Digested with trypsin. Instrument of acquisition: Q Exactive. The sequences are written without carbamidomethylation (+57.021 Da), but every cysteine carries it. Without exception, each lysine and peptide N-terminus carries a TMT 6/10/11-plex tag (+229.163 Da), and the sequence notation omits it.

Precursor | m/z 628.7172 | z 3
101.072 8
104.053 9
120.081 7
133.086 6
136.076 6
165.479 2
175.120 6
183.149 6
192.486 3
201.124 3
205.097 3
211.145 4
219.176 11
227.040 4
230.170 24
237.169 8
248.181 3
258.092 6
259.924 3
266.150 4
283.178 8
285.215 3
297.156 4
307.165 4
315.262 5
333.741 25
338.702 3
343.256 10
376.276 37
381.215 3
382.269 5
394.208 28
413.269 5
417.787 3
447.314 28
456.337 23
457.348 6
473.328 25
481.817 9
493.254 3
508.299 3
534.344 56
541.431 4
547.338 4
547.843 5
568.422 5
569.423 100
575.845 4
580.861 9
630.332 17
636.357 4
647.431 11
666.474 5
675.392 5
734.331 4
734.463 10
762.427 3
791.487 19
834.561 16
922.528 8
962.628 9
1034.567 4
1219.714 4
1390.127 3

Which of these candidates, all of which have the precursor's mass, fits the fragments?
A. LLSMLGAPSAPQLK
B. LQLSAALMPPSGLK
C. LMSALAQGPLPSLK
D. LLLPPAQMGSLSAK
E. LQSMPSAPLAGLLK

(D)
Ion matches (b and y): 3 for A, 2 for B, 2 for C, 13 for D and 2 for E.

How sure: 99%
Fragment assignments:
* 101.072 = immonium Q
* 104.053 = immonium M
* 183.149 = LP-CO internal
* 201.124 = SL internal
* 211.145 = LP internal
* 230.170 = intact tag
* 266.150 = PPA internal
* 297.156 = PAQ internal
* 315.262 = a1
* 343.256 = b1
* 376.276 = y1
* 394.208 = PPAQ internal
* 447.314 = y2
* 456.337 = b2
* 534.344 = y3
* 541.431 = a3
* 569.423 = b3
* 647.431 = y4
* 666.474 = b4
* 734.463 = y5
* 791.487 = y6
* 834.561 = b6
* 922.528 = y7
* 962.628 = b7
* 1219.714 = b10-H2O